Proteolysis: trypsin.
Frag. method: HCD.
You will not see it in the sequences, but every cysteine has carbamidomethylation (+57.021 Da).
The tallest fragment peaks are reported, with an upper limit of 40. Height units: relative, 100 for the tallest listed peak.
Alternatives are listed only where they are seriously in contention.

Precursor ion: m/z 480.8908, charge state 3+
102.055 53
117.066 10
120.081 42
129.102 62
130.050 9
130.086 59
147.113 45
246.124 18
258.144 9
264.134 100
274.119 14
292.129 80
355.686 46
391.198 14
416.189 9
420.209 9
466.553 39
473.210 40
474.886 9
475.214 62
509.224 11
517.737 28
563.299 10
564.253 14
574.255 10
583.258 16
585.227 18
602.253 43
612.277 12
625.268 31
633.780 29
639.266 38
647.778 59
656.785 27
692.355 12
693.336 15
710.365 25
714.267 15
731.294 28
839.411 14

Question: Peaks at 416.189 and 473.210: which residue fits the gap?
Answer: Gap 57.021: glycine (G), residue mass 57.021.

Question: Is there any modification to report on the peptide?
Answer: Yes. Present: carbamylation on the N-terminus.

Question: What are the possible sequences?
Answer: [+43.0058]-RESGEEFRMEK
Probability: 99%

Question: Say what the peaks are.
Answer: precursor-NH3 3+ 475.21; y1-H2O 129.10; b10 2+ 647.78; y1-NH3 130.09; immonium E 102.06; y5 2+ 355.69; y1 147.11; b5 602.25; immonium F 120.08; b4 473.21; b10-NH3 2+ 639.27; b6 731.29; b8 2+ 517.74; y5 710.37; b5-NH3 585.23; b9 2+ 583.26; b6-NH3 714.27; y5-NH3 693.34; y6 839.41; y10-H2O 2+ 612.28; y5-H2O 692.36; b8-NH3 2+ 509.22; y4 563.30; b9-H2O 2+ 574.26; y2-H2O 258.14; b3 416.19; y6 2+ 420.21; precursor-H2O 3+ 474.89

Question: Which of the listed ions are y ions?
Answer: y1, y4, y5 and y6.

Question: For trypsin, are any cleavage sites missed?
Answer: Cleavage was missed after R1 and R8, for a total of 2.